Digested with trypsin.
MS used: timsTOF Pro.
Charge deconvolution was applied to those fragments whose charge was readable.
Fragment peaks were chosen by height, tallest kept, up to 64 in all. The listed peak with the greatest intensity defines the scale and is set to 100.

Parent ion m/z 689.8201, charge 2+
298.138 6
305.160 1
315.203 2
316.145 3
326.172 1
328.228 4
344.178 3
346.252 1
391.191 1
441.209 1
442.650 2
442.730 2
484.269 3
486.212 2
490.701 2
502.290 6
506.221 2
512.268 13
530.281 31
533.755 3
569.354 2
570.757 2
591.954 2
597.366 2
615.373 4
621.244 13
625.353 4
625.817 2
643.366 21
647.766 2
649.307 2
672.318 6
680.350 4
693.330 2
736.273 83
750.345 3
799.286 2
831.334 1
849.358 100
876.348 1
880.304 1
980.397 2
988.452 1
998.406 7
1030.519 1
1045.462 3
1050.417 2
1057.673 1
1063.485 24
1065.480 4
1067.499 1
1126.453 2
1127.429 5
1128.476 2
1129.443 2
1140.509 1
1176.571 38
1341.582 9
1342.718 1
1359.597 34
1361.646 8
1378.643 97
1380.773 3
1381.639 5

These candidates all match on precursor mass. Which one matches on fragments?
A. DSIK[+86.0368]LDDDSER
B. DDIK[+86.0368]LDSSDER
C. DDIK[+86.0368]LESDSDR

A. The b and y ions that match come to 11 for A, 1 for B and 0 for C.

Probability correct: 90%
Peak annotations: b3-H2O+ at 298.138, b3+ at 316.145, y3+ at 391.191, b8-NH3++ at 486.212, a4+ at 502.290, y4+ at 506.221, b4-H2O+ at 512.268, b4+ at 530.281, a5+ at 615.373, y5+ at 621.244, b5-H2O+ at 625.353, b5+ at 643.366, y6+ at 736.273, y7-H2O+ at 831.334, y7+ at 849.358, b8+ at 988.452, y8-H2O+ at 1045.462, y8+ at 1063.485, y9+ at 1176.571